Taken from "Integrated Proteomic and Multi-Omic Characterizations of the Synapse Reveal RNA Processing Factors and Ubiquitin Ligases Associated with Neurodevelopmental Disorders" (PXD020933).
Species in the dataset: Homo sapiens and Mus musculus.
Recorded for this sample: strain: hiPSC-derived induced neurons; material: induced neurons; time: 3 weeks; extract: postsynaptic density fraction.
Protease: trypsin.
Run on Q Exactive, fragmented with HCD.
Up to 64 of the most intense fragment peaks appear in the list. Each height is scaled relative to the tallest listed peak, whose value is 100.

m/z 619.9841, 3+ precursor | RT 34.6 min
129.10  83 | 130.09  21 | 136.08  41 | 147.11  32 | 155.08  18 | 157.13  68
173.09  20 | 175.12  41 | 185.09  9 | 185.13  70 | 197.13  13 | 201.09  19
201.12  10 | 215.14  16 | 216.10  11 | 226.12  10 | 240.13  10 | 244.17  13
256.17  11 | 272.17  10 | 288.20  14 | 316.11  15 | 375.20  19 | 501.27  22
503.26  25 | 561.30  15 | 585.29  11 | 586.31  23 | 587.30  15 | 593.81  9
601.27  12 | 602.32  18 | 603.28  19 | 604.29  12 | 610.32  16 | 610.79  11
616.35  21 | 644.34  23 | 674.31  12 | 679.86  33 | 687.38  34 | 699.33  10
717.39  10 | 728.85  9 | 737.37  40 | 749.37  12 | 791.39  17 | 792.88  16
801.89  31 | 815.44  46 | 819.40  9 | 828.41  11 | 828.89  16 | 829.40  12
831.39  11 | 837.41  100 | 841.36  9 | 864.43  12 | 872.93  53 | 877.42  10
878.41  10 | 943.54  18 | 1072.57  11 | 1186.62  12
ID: LAAEDATNEKQALQGE(+14.02)R
Confidence: fairly confident, 90%
Mods: methylation on E16 | Theoretical neutral mass: 1856.9228 Da | Error: +4.1 ppm | Intensity explained: 57% | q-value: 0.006
Peak assignments: y1 (175.12), y3 (375.20), y4 (503.26), y5 (616.35), y6 (687.38), y7 (815.44), y8 (943.54), y9 (1072.57), y10 (1186.62), y10++ (593.81), y11++ (644.34), y12++ (679.86), y13++ (737.37), y14++ (801.89), y15++ (837.41), y16++ (872.93), b2 (185.13), b3 (256.17), y13-NH3++ (728.85), y14-H2O++ (792.88), y15-H2O++ (828.41), y15-NH3++ (828.89), y16-NH3++ (864.43), a2 (157.13), internal-AT-H2O (155.08), internal-AT (173.09), internal-AE (201.09), internal-TN (216.10)